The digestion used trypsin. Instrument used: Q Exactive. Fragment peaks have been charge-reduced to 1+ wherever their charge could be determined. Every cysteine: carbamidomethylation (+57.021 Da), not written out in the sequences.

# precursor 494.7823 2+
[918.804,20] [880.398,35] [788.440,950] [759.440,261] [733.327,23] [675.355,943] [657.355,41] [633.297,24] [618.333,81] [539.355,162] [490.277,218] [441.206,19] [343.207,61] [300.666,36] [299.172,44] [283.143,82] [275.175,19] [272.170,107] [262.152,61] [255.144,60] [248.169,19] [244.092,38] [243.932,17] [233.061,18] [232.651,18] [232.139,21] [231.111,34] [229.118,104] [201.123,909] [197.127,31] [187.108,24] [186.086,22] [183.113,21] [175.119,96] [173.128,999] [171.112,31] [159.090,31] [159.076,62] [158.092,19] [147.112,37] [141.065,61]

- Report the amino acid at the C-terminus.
  Arginine, i.e. R.

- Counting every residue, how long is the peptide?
  The peptide is 9 residues long.

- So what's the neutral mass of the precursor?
  The calculation (m/z − 1.00728) × 2 returns 987.550 Da.

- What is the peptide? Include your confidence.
  SIIGQFAPR
Confidence: almost certain
Not ruled out: none close

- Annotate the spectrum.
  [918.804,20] [unknown] [880.398,35] [unknown] [788.440,950] [y7] [759.440,261] [unknown] [733.327,23] [unknown] [675.355,943] [y6] [657.355,41] [unknown] [633.297,24] [unknown] [618.333,81] [y5] [539.355,162] [unknown] [490.277,218] [y4] [441.206,19] [unknown] [343.207,61] [y3] [300.666,36] [unknown] [299.172,44] [internal-IGQ] [283.143,82] [unknown] [275.175,19] [unknown] [272.170,107] [y2] [262.152,61] [unknown] [255.144,60] [y2-NH3] [248.169,19] [unknown] [244.092,38] [unknown] [243.932,17] [unknown] [233.061,18] [unknown] [232.651,18] [unknown] [232.139,21] [unknown] [231.111,34] [unknown] [229.118,104] [unknown] [201.123,909] [b2] [197.127,31] [unknown] [187.108,24] [unknown] [186.086,22] [internal-GQ] [183.113,21] [b2-H2O] [175.119,96] [y1] [173.128,999] [a2] [171.112,31] [internal-IG] [159.090,31] [unknown] [159.076,62] [unknown] [158.092,19] [y1-NH3] [147.112,37] [unknown] [141.065,61] [unknown]

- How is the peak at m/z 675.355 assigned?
  Ion: y6. m/z: 675.355. Corresponds to the last 6 residues (GQFAPR), charge 1+.

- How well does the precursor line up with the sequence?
  The computed m/z is 494.7824; the error is therefore -0.1 ppm.

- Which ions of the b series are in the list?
  b2.

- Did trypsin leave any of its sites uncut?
  There are none.